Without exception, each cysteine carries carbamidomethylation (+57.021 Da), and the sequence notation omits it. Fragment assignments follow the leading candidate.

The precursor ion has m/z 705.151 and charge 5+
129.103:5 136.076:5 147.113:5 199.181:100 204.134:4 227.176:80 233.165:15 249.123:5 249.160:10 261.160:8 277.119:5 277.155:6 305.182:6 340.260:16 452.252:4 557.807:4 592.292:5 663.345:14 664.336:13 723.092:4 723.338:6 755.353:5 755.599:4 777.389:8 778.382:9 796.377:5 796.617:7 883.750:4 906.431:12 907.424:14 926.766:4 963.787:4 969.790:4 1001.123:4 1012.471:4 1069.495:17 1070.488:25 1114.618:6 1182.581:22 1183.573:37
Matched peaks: none
Peptide matches: no reliable match

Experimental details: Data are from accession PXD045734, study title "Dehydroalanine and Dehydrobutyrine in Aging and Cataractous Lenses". Sample: Homo sapiens. Experimental condition: material: lens fiber cells; extract: urea-insoluble fraction; lens region: cortex. Protease used: trypsin. Instrument: Q Exactive (fragmentation by HCD).